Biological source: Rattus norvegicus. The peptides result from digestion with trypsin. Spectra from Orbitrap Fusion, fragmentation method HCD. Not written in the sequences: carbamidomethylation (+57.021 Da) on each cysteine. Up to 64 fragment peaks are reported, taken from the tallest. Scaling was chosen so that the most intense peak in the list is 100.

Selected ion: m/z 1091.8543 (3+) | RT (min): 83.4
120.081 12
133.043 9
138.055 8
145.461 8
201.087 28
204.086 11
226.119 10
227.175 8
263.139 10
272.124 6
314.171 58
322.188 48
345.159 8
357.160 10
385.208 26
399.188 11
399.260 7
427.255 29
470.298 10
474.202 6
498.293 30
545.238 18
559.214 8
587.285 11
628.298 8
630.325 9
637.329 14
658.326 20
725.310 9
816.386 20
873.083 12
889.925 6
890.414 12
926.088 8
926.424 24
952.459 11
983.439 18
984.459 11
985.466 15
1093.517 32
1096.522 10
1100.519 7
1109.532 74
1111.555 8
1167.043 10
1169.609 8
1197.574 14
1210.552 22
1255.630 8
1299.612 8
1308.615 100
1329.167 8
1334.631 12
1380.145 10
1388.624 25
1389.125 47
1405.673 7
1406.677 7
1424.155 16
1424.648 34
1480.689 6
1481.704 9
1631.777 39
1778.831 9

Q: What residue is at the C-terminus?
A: Arginine [R].

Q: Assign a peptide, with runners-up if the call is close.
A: AEILACPVSDPNDLFPEAHTLGSSDSLDFR (very high, 99%)

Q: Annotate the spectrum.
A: 1308.615 y24++, 1109.532 y20++, 314.171 b3+, 322.188 y2+, 1389.125 y25++ 13C, 1631.777 y15+, 1424.648 y26++ 13C, 498.293 b5+, 427.255 b4+, 201.087 b2+, 1388.624 y25++, 926.424 y8+, 1210.552 y22++, 816.386 y15++, 658.326 b6+, 983.439 y9+, 1424.155 y26++, 1197.574 y11+, 637.329 y5+, 1334.631 y12+, 120.081 F immonium, 587.285 internal-PNDLF, 399.188 internal-PVSD, 1167.043 y21++, 470.298 a5+, 357.160 internal-CPV, 1096.522 y10+, 133.043 C(cam) immonium, 630.325 a6+, 1778.831 y16+, 227.175 internal-IL, 345.159 internal-LAC, 1299.612 y24-H2O++, 399.260 a4+, 1406.677 y13+ 13C, 1405.673 y13+, 1100.519 y20-H2O++, 889.925 y16++, 1480.689 y27++

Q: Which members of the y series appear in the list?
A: y2, y5, y8, y9, y10, y11, y12, y13, y15, y16, y20, y21, y22, y24, y25, y26 and y27.